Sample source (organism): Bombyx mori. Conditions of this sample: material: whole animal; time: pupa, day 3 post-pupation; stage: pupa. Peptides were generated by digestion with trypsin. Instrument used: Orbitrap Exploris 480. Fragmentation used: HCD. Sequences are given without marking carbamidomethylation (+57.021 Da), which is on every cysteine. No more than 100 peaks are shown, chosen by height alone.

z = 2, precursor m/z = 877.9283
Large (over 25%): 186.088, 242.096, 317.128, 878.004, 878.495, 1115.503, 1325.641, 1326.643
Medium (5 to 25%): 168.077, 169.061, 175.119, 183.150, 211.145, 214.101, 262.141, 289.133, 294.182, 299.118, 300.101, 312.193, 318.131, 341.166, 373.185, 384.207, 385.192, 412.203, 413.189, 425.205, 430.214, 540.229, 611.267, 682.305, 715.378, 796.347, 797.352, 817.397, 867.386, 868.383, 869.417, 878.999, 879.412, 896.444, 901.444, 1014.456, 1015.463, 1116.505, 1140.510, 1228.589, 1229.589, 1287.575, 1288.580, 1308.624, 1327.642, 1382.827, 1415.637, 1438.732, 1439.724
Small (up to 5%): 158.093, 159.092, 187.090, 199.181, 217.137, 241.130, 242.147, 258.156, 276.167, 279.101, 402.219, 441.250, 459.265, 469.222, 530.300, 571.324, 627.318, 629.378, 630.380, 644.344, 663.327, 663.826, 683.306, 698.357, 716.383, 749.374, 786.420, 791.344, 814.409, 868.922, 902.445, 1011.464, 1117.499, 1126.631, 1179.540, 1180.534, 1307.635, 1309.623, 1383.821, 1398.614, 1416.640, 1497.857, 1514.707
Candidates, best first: {"QGMLPLTFANAADYDK": "99%"}
Modified residues: none
Chemical formula: C78H119N19O25S
Matched intensity: 64%
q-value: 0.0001
Protein: Aconitate hydratase, mitochondrial (A0A8R1WL36)
Protein positions: 708-723
Stretches of unproven order: Q1-G2, D15-K16
Identified fragments:
  317.128 b3
  1325.641 y12
  1326.643 y12 13C
  186.088 b2
  1115.503 y10
  183.150 int(LP-28)
  300.101 b3-17
  867.386 y8
  1014.456 y9
  1327.642 y12 13C2
  299.118 b3-18
  1116.505 y10 13C
  318.131 b3 13C
  412.203 b4-18
  796.347 y7
  211.145 int(LP)
  168.077 b2-18
  1015.463 y9 13C
  289.133 a3
  425.205 y3
  682.305 y6
  312.193 int(PLT)
  611.267 y5
  1228.589 y11
  540.229 y4
  294.182 int(PLT-18)
  868.383 y8 13C
  1438.732 y13
  430.214 b4
  1308.624 y12-17
  262.141 y2
  413.189 b4-17
  869.417 prec-17^2
  1229.589 y11 13C
  169.061 b2-17
  1439.724 y13 13C
  797.352 y7 13C
  868.922 prec-18^2
  402.219 a4
  644.344 int(PLTFAN)
  530.300 int(PLTFA)
  158.093 a2
  1307.635 y12-18
  663.327 y12^2
  663.826 y12^2 13C
  1117.499 y10 13C2
  1309.623 y12-17 13C
  459.265 int(PLTF)
  683.306 y6 13C
  187.090 b2 13C